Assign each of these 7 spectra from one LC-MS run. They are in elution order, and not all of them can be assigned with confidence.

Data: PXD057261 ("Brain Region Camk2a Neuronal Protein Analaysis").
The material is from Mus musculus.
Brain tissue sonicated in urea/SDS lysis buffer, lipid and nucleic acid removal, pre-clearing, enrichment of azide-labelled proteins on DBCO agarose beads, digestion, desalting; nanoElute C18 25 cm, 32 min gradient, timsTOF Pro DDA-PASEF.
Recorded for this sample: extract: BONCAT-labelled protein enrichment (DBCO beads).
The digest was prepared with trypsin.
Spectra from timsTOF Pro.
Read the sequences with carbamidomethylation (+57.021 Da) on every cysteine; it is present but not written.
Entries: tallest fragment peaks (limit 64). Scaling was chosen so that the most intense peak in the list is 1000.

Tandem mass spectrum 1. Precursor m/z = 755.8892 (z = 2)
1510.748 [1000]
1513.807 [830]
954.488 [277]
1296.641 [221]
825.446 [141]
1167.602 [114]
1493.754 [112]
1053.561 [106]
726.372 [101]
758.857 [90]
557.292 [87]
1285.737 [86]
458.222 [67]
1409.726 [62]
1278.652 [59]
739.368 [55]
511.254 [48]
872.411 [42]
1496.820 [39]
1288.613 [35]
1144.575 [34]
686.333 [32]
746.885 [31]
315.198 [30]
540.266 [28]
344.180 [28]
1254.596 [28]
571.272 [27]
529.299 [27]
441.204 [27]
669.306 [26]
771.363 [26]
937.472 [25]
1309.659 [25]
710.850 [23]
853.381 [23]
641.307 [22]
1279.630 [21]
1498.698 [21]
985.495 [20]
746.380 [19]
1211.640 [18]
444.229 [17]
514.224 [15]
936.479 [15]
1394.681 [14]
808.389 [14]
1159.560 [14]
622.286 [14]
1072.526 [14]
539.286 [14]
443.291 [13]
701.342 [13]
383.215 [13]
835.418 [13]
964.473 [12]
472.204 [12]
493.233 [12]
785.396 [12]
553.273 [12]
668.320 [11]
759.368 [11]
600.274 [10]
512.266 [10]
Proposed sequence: TLENVEVN(-nh3)GEKPAK (likely, 70%)
Neutral mass: 1509.764 Da
Peak annotations: 315.20 is y_3 | 344.18 is b_3 | 441.20 is b_4-17 | 443.29 is y_4 | 458.22 is b_4 | 472.20 is internal ENVE | 529.30 is a_5 | 539.29 is b_5-18 | 540.27 is b_5-17 | 557.29 is b_5 | 668.32 is b_6-18 | 669.31 is b_6-17 | 686.33 is b_6 | 726.37 is y_7 | 746.89 is p-18^2 | 785.40 is b_7 | 825.45 is y_8 | 936.48 is y_9-18 | 937.47 is y_9-17 | 954.49 is y_9 | 1053.56 is y_10 | 1167.60 is y_11 | 1279.63 is y_12-17 | 1296.64 is y_12 | 1409.73 is y_13

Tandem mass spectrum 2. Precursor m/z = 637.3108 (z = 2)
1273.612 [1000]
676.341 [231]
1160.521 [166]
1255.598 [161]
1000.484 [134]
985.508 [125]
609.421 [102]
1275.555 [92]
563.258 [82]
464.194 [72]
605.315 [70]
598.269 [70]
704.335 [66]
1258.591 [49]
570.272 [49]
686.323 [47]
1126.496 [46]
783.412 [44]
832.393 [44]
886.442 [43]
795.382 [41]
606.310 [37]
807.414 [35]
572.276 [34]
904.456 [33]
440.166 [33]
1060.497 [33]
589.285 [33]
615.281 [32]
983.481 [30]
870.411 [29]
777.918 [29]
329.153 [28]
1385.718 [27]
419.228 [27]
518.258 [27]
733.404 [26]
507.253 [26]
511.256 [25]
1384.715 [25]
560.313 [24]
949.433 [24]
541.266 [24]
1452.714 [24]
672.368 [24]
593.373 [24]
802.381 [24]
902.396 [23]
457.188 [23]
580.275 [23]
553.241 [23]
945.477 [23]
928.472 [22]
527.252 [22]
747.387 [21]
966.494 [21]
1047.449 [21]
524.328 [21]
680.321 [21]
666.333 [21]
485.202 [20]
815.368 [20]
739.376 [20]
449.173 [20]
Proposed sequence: K(fo)GDLQWNAGEK (long shot, 25%); alternatively (fo)-KGDLQWNAGEK (long shot, 10%)
The peaks do not settle the modification site.
Neutral mass: 1272.607 Da
Peak annotations (first sequence): 518.26 is y_5 | 686.32 is y_6-18 | 704.34 is y_6 | 815.37 is y_7-17 | 832.39 is y_7 | 870.41 is b_7 | 945.48 is y_8 | 1060.50 is y_9 | 1273.61 is p

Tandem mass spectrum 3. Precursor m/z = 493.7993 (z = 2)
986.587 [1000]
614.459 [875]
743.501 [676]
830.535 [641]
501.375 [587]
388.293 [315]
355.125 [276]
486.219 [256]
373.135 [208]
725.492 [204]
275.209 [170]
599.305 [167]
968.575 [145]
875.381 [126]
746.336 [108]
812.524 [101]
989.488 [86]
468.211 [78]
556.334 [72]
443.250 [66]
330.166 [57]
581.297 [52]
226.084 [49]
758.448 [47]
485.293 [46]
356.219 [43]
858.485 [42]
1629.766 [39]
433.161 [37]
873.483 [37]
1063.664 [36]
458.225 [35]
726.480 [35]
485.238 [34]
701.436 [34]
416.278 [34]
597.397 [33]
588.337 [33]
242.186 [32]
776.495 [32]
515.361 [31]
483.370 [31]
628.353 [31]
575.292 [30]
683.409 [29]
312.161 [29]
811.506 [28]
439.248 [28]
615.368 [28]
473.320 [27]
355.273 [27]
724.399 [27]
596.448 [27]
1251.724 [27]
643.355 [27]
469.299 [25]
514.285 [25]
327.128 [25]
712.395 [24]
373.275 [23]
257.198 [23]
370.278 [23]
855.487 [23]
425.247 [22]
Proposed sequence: (fo)-GASEIILKK (toss-up, 45%); alternatively (fo)-GASEILLKK (toss-up, 45%)
The I/L forms fit the peaks equally well.
Neutral mass: 985.584 Da
Peak annotations (first sequence): 226.08 is b_3-18 | 242.19 is internal LK | 257.20 is y_2-18 | 275.21 is y_2 | 330.17 is internal SEI | 355.13 is b_4-18 | 355.27 is internal ILK | 356.22 is internal EII | 370.28 is y_3-18 | 373.14 is b_4 | 388.29 is y_3 | 443.25 is internal SEII | 458.23 is a_5 | 468.21 is b_5-18 | 469.30 is internal EIIL | 486.22 is b_5 | 501.38 is y_4 | 581.30 is b_6-18 | 599.31 is b_6 | 614.46 is y_5 | 712.40 is b_7 | 725.49 is y_6-18 | 726.48 is y_6-17 | 743.50 is y_6 | 812.52 is y_7-18 | 830.54 is y_7 | 986.59 is p

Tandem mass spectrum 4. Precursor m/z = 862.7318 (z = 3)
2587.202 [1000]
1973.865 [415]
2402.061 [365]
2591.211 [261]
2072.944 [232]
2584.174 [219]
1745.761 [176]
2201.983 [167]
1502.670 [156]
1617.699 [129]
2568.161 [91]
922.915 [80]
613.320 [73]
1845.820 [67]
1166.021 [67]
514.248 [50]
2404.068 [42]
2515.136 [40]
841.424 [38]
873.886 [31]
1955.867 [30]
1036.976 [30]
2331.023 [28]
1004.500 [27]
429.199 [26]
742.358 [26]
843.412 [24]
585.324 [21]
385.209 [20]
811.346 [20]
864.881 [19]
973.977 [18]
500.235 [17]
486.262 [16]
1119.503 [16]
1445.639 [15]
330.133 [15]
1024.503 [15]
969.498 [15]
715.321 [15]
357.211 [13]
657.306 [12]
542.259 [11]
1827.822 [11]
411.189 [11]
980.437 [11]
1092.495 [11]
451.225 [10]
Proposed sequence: ALAEEVEVQDGPNDDGEMVMRPGK (likely, 75%)
Neutral mass: 2585.174 Da
Peak annotations: 357.21 is a_4 | 385.21 is b_4 | 429.20 is internal AEEV | 514.25 is b_5 | 585.32 is a_6 | 613.32 is b_6 | 742.36 is b_7 | 841.42 is b_8 | 864.88 is y_16-17^2 | 922.92 is y_17^2 | 969.50 is b_9 | 1004.50 is y_9 | 1036.98 is y_19^2 | 1092.50 is y_20-18^2 | 1166.02 is y_21^2 | 1445.64 is y_13 | 1502.67 is y_14 | 1617.70 is y_15 | 1745.76 is y_16 | 1827.82 is y_17-17 | 1955.87 is y_18-18 | 1973.87 is y_18 | 2072.94 is y_19 | 2201.98 is y_20 | 2331.02 is y_21 | 2402.06 is y_22 | 2515.14 is y_23

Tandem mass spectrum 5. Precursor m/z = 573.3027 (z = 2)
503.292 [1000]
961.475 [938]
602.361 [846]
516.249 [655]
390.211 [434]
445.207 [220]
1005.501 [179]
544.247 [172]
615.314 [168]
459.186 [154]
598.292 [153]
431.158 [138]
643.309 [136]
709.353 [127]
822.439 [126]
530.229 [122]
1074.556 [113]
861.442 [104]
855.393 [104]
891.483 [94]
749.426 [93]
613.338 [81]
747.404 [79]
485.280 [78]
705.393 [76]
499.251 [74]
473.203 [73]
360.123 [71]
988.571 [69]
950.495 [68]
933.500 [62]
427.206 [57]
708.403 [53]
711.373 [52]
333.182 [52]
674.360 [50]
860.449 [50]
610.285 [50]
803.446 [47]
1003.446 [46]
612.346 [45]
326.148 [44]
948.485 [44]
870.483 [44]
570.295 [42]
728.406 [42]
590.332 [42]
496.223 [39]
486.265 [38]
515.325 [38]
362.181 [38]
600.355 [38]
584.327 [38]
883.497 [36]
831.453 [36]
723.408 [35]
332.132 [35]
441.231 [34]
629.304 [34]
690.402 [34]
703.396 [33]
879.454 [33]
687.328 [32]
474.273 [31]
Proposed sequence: ALD(-h2o)DFVLGSAR (toss-up, 45%); alternatively ALDD(-h2o)FVLGSAR (toss-up, 45%)
The peaks do not settle the modification site.
Neutral mass: 1144.591 Da
Peak annotations (first sequence): 333.18 is y_3 | 390.21 is y_4 | 459.19 is internal D(-h2o)DFV | 473.20 is internal LD(-h2o)DF | 485.28 is y_5-18 | 486.27 is y_5-17 | 503.29 is y_5 | 544.25 is b_5 | 602.36 is y_6 | 615.31 is a_6 | 643.31 is b_6 | 749.43 is y_7 | 961.48 is y_9 | 1074.56 is y_10

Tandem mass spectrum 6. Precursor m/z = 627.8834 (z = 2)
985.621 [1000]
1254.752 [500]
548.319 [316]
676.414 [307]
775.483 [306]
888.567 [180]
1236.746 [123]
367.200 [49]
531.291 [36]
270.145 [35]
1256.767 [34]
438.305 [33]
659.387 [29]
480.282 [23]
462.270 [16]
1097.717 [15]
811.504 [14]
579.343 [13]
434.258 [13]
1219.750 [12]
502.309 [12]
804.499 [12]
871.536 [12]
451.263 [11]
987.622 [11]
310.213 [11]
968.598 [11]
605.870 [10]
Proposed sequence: (fo)-QLPLVKPYLR (very likely, 85%)
Precursor mass error: +2.1 ppm; Matched intensity: 92%; Neutral mass: 1253.752 Da
Peak annotations: 270.15 is b_2 | 310.21 is internal PLV | 367.20 is b_3 | 438.31 is internal PLVK | 451.26 is y_3 | 462.27 is b_4-18 | 480.28 is b_4 | 531.29 is y_4-17 | 548.32 is y_4 | 659.39 is y_5-17 | 676.41 is y_5 | 775.48 is y_6 | 804.50 is b_7 | 871.54 is y_7-17 | 888.57 is y_7 | 968.60 is y_8-17 | 985.62 is y_8 | 1254.75 is p

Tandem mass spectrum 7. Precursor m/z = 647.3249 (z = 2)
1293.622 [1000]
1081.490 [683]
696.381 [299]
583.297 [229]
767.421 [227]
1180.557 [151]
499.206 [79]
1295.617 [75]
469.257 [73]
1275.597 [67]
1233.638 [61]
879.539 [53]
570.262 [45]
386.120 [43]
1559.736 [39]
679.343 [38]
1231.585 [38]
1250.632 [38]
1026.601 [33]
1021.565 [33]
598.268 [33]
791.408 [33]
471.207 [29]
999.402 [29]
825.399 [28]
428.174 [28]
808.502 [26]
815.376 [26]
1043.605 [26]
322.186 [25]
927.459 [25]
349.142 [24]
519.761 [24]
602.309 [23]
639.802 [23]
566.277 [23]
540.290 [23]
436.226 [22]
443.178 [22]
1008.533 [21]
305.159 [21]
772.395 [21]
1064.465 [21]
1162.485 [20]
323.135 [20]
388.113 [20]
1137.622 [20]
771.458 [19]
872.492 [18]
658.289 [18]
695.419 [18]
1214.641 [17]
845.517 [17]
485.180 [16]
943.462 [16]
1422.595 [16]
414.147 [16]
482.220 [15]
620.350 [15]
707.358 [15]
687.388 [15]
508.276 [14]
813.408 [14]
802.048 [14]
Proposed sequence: LVN(-nh3)GCALNFFR (likely, 75%)
Neutral mass: 1292.635 Da
Peak annotations: 305.16 is y_2-17 | 322.19 is y_2 | 414.15 is internal VN(-nh3)GC | 469.26 is y_3 | 566.28 is y_4-17 | 583.30 is y_4 | 598.27 is b_6 | 679.34 is y_5-17 | 696.38 is y_5 | 767.42 is y_6 | 825.40 is b_8 | 927.46 is y_7 | 1064.47 is y_9-17 | 1081.49 is y_9 | 1180.56 is y_10